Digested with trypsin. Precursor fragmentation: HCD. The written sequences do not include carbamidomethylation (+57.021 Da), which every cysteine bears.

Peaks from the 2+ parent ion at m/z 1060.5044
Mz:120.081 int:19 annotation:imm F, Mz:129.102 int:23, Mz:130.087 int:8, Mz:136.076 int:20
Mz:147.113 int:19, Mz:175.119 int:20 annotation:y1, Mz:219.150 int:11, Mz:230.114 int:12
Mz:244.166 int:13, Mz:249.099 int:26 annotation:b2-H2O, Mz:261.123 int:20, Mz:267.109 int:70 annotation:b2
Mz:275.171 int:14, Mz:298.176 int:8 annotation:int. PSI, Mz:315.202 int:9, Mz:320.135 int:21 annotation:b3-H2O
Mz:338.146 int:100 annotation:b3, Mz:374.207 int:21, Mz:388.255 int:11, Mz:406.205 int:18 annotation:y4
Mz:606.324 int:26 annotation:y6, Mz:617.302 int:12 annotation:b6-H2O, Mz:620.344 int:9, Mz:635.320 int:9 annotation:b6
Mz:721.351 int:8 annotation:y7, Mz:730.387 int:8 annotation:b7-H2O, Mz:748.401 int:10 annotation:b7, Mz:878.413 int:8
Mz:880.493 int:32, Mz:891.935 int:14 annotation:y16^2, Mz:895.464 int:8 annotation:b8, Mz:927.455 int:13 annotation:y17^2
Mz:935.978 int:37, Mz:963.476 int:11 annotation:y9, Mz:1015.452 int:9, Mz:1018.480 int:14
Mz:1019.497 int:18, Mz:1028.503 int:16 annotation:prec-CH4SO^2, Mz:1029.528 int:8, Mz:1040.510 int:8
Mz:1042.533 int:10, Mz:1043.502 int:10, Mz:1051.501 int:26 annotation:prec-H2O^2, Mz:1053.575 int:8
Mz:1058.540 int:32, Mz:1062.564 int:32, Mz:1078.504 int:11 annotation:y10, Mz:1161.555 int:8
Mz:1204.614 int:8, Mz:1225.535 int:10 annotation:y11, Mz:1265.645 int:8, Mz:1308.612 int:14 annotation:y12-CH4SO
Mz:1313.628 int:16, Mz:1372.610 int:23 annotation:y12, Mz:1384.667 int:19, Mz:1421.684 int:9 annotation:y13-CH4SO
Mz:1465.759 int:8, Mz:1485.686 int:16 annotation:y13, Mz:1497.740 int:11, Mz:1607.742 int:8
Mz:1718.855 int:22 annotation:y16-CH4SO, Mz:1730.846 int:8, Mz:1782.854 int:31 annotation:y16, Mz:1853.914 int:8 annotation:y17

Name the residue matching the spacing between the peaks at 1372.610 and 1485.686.
Here the gap is 113.076, a match for leucine or isoleucine (L/I) with its residue mass of 113.084.

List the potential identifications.
EHAPSIIFM(+15.99)DEIDSIGSSR (near certain, 99%)

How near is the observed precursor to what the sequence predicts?
The mass error is +2.4 ppm, as the calculated m/z is 1060.5019.

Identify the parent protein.
26S proteasome regulatory subunit 8 (PSMC5, P62195), residues 240 to 258.